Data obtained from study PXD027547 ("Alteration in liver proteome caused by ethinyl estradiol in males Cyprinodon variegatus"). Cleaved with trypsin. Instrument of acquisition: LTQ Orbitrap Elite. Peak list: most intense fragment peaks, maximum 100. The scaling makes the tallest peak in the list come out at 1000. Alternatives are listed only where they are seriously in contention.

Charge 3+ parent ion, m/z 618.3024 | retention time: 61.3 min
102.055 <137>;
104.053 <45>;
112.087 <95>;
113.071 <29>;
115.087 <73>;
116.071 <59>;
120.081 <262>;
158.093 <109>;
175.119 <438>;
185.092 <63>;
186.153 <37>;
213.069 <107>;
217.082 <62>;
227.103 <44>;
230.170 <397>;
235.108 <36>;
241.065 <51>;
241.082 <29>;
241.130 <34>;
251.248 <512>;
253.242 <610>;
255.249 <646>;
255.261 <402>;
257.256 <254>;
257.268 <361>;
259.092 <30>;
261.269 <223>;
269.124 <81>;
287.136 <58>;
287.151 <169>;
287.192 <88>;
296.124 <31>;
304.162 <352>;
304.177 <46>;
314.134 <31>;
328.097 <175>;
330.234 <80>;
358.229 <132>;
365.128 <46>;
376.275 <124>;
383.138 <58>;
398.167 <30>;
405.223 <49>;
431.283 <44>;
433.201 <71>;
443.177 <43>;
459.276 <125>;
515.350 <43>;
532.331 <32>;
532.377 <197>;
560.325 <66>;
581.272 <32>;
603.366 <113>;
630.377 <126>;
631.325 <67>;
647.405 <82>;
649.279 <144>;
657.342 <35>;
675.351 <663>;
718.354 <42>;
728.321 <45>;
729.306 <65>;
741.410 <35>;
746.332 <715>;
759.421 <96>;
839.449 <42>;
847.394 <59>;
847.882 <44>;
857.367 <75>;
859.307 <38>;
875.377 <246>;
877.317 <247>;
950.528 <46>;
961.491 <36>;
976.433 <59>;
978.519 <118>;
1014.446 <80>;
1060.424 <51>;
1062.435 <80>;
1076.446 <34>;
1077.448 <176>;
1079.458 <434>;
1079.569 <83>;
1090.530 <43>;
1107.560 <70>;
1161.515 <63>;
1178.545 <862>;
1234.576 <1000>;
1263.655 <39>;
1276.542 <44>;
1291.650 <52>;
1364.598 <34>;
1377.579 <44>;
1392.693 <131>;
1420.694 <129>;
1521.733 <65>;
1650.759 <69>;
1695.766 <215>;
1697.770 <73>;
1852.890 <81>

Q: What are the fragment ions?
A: 175.119 (y1 +R); 304.162 (y2 +E); 433.201 (y3 +E); 649.279 (y5 +SE); 746.332 (y6 +P); 875.377 (y7 +E); 1178.545 (y9 +FR); 287.192 (b1 +(+229.16)-G); 358.229 (b2 +A); 459.276 (b3 +T); 560.325 (b4 +T); 675.351 (b5 +D); 978.519 (b7 +FR); 1107.560 (b8 +E); 1291.650 (b10 +PS); 1420.694 (b11 +E); 158.093 (y1-NH3); 287.136 (y2-NH3); 728.321 (y6-H2O); 729.306 (y6-NH3); 857.367 (y7-H2O); 1014.446 (y8-NH3); 1161.515 (y9-NH3); 1276.542 (y10-NH3); 657.342 (b5-H2O); 961.491 (b7-NH3); 1090.530 (b8-NH3); 330.234 (a2); 431.283 (a3); 532.331 (a4); 950.528 (a7); 1079.569 (a8); 1263.655 (a10); 1392.693 (a11); 1852.890 (precursor); 296.124 (int(EPS-H2O)); 314.134 (int(EPS)); 443.177 (int(EPSE)); 102.055 (imm(E)); 112.087 (imm(R-NH3)); 120.081 (imm(F)); 230.170 (whole tag)

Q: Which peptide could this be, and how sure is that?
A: (+229.16)-GATTDFREPSEEER 99%

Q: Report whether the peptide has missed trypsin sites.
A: Yes, 1; the enzyme did not cut after R7.